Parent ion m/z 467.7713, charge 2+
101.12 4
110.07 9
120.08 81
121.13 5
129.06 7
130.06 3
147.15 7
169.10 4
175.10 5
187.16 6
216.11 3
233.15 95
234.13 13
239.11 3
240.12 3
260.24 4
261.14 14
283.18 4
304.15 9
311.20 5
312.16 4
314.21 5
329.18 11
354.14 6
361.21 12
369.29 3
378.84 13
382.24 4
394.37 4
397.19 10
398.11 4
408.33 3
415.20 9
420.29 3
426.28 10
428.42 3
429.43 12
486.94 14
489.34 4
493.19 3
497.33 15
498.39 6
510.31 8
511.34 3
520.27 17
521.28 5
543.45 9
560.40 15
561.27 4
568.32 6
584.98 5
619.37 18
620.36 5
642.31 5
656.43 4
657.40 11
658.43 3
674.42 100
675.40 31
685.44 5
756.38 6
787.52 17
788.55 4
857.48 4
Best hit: FINAQTIK, probability 99%
Molecular formula: C43H71N11O12
Precursor mass error: -0.3 ppm
Explained intensity: 41%
Bond coverage: 7 of 7
Stretches of unproven order: none
Assignments:
101.12 4 n/a
110.07 9 n/a
120.08 81 n/a
121.13 5 n/a
129.06 7 n/a
130.06 3 n/a
147.15 7 y1
169.10 4 n/a
175.10 5 n/a
187.16 6 n/a
216.11 3 n/a
233.15 95 a2
234.13 13 n/a
239.11 3 n/a
240.12 3 n/a
260.24 4 y2
261.14 14 b2
283.18 4 n/a
304.15 9 n/a
311.20 5 n/a
312.16 4 n/a
314.21 5 n/a
329.18 11 n/a
354.14 6 n/a
361.21 12 y3
369.29 3 n/a
378.84 13 n/a
382.24 4 n/a
394.37 4 y7^2+
397.19 10 n/a
398.11 4 n/a
408.33 3 n/a
415.20 9 n/a
420.29 3 n/a
426.28 10 n/a
428.42 3 n/a
429.43 12 n/a
486.94 14 n/a
489.34 4 y4
493.19 3 n/a
497.33 15 n/a
498.39 6 n/a
510.31 8 n/a
511.34 3 n/a
520.27 17 n/a
521.28 5 n/a
543.45 9 y5-17
560.40 15 y5
561.27 4 y5 isotope
568.32 6 n/a
584.98 5 n/a
619.37 18 n/a
620.36 5 n/a
642.31 5 n/a
656.43 4 y6-18
657.40 11 b6-18 or y6-17
658.43 3 n/a
674.42 100 y6
675.40 31 n/a
685.44 5 n/a
756.38 6 n/a
787.52 17 y7
788.55 4 n/a
857.48 4 n/a

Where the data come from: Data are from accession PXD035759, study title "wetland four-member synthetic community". The sample: organism: Ruminiclostridium cellulolyticum + Desulfovibrio vulgaris + Methanospirillum hungatei + Methanosaeta concilii; strain: H10 + Hildenborough + JF-1 + GP6; material: cells (quad-culture cell pellet); medium: modified VM medium with 10 g/L cellulose. Digestion of the proteins employed trypsin. Setup: LTQ Orbitrap Elite, HCD. Fragment m/z values are accurate only to about 0.5.